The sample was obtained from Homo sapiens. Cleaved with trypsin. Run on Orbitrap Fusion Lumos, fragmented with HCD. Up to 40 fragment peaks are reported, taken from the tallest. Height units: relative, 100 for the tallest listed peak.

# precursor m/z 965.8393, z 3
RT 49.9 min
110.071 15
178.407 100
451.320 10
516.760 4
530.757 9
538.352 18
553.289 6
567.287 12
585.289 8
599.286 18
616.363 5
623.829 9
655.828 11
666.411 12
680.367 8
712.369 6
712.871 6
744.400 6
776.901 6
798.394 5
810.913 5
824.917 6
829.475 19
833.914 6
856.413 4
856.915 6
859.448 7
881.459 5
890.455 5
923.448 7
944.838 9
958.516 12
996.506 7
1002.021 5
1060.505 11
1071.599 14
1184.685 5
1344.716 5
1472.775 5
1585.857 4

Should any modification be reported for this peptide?
Yes, record a TMTpro tag on the N-terminus, oxidation on M1, carbamidomethylation on C11 and a TMTpro tag on K18.

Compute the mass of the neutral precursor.
Computed: 2894.496 Da. Method: (m/z − 1.00728) × 3.

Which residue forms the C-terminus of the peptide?
K = lysine.

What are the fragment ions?
451.320 (y1+) | 538.352 (y2+) | 666.411 (y3+) | 829.475 (y4+) | 958.516 (y5+) | 1071.599 (y6+) | 1184.685 (y7+) | 1344.716 (y8+) | 1472.775 (y9+) | 1585.857 (y10+) | 680.367 (b3+) | 923.448 (b5+) | 1060.505 (b6+) | 530.757 (b6++) | 599.286 (b7++) | 655.828 (b8++) | 712.369 (b9++) | 856.413 (b11++) | 616.363 (b3-CH4SO+) | 859.448 (b5-CH4SO+) | 996.506 (b6-CH4SO+) | 110.071 (imm H) | 712.871 (b9++ isotope) | 856.915 (b11++ isotope)

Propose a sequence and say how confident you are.
[TMTpro]-M[Oxidation]LDENHHLIQC[Carbamidomethyl]ILEYQSK[TMTpro]
Certainty: 99%

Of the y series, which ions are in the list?
y1, y2, y3, y4, y5, y6, y7, y8, y9 and y10.

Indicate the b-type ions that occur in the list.
b3, b5, b6, b7, b8, b9 and b11.